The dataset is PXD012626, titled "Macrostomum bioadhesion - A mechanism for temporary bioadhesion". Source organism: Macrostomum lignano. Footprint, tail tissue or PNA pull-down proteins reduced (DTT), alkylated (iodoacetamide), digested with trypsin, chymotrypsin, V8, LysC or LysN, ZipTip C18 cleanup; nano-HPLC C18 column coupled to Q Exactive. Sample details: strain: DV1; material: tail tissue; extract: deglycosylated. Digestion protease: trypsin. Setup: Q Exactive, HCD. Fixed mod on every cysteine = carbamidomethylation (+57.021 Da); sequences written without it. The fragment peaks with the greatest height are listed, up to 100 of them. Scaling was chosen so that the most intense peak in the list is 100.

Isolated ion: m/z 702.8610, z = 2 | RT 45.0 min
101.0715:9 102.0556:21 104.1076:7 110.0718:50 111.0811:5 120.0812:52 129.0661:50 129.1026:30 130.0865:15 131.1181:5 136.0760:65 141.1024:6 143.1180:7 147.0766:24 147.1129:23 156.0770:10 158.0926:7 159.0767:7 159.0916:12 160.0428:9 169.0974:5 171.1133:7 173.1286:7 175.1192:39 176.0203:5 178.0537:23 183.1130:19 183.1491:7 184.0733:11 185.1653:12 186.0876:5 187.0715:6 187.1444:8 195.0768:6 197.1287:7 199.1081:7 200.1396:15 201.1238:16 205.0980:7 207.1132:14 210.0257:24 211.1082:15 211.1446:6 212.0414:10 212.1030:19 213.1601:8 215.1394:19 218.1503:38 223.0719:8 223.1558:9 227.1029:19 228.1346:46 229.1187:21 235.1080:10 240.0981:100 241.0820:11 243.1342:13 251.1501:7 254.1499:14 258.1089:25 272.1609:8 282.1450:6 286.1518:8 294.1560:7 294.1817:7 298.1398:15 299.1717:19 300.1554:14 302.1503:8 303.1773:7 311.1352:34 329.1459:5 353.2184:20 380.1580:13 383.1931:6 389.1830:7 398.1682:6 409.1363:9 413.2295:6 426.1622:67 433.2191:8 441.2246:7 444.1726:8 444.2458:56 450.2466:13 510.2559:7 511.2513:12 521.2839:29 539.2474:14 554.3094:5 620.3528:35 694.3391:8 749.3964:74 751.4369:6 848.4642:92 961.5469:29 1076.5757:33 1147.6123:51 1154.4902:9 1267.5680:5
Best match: EQADIVEVAFQR
ID confidence: 0.99
Modifications: none; Chemical formula: C61H97N17O21; Theoretical neutral mass: 1403.7045 Da; Precursor error: +2.1 ppm; Matched intensity: 47%; Bond coverage: 10 of 11; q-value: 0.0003
Assignments: imm(Q) (101.0715), a1 (102.0556), imm(F) (120.0812), VA-CO internal (143.1180), y1-NH3 (158.0926), AD-CO internal (159.0767), VA internal (171.1133), y1 (175.1192), IV-CO internal (185.1653), AD internal (187.0715), DI-CO internal (201.1238), IV internal (213.1601), DI internal (229.1187), b2-H2O (240.0981), b2-NH3 (241.0820), b2 (258.1089), y2-NH3 (286.1518), ADI internal (300.1554), y2 (303.1773), b3-H2O (311.1352), b3 (329.1459), b4-H2O (426.1622), y3-NH3 (433.2191), b4 (444.1726), y3 (450.2466), y4 (521.2839), b5-H2O (539.2474), y5 (620.3528), y6 (749.3964), y7 (848.4642), y8 (961.5469), y9 (1076.5757), y10 (1147.6123)